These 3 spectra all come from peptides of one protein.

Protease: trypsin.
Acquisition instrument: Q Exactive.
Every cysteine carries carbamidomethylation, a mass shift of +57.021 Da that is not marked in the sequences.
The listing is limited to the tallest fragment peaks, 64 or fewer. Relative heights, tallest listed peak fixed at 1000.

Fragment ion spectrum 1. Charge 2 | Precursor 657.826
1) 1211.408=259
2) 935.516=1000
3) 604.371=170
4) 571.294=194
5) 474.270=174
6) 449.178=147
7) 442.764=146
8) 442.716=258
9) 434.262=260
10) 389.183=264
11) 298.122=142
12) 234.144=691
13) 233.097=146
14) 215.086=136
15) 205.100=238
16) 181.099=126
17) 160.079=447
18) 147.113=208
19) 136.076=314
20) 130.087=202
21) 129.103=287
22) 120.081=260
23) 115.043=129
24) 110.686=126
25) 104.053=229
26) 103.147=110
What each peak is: 147.11 (y1) | 234.14 (y2) | 434.26 (y4) | 604.37 (y6) | 935.52 (y9) | 233.10 (b2) | 129.10 (y1-18) | 130.09 (y1-17) | 215.09 (b2-18) | 205.10 (a2) | 389.18 (internal PSFG) | 104.05 (imm M) | 120.08 (imm F)
Candidates:
1. MTM[Oxidation]PSFGISLSK - 0.99

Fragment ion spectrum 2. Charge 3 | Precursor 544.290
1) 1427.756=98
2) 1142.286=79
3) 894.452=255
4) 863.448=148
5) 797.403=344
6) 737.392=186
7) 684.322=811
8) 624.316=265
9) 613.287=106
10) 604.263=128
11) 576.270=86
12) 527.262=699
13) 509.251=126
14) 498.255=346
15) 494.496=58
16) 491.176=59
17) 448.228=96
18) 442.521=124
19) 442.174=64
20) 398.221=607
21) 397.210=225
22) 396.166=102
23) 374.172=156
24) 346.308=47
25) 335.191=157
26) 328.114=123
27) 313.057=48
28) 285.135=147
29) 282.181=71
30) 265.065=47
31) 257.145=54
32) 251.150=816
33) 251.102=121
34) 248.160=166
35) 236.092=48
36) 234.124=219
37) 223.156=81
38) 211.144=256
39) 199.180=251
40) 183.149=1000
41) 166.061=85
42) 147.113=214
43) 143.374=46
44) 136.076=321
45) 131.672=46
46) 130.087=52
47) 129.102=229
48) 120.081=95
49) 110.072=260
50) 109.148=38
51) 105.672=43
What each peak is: 147.11 (y1) | 248.16 (y2) | 335.19 (y3) | 498.26 (y4) | 613.29 (y5) | 684.32 (y6) | 797.40 (y7) | 894.45 (y8) | 251.15 (b2) | 398.22 (b3) | 527.26 (b4) | 624.32 (b5) | 737.39 (b6) | 129.10 (y1-18) | 130.09 (y1-17) | 509.25 (b4-18) | 223.16 (a2) | 183.15 (internal PI-28) | 211.14 (internal PI) | 251.10 (internal YS) | 282.18 (internal PIA) | 285.14 (internal HF) | 374.17 (internal FEP) | 397.21 (internal PIAD) | 110.07 (imm H) | 120.08 (imm F) | 136.08 (imm Y)
Candidates:
1. LHFEPIPIADYSTK - 0.99

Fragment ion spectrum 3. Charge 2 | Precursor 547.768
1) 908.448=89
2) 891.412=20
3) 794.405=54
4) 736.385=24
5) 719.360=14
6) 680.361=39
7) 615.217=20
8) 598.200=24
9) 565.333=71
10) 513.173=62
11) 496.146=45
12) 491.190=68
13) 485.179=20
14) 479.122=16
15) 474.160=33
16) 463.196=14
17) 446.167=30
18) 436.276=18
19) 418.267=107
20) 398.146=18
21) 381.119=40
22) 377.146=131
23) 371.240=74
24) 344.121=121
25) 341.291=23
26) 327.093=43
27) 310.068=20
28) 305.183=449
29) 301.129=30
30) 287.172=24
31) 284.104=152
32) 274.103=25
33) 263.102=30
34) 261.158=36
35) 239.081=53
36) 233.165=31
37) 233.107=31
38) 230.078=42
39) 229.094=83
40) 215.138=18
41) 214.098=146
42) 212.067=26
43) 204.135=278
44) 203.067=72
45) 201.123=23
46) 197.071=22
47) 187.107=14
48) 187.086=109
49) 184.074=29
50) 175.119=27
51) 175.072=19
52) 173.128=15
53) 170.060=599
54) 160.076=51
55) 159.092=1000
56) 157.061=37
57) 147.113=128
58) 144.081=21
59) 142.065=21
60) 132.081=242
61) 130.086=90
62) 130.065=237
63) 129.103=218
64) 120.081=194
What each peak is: 147.11 (y1) | 204.14 (y2) | 305.18 (y3) | 418.27 (y4) | 565.33 (y5) | 680.36 (y6) | 794.41 (y7) | 908.45 (y8) | 301.13 (b2) | 129.10 (y1-18) | 130.09 (y1-17) | 187.11 (y2-17) | 287.17 (y3-18) | 201.12 (y4-17^2+) | 284.10 (b2-17) | 398.15 (b3-17) | 513.17 (b4-17) | 215.14 (internal IT) | 229.09 (internal NN) | 230.08 (internal ND) | 233.17 (internal FI-28) | 261.16 (internal FI) | 263.10 (internal DF) | 344.12 (internal NND) | 377.15 (internal NDF) | 491.19 (internal NNDF) | 120.08 (imm F) | 159.09 (imm W)
Candidates:
1. WNNDFITGK - 0.99

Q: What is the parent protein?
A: Extracellular solute-binding protein (HMPREF9195_01649, A0AA87TEN7, Treponema medium).

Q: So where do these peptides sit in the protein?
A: LHFEPIPIADYSTK (71-84), MTMPSFGISLSK (218-229), WNNDFITGK (480-488).

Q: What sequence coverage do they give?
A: covered=35; length=520 residues; coverage=7%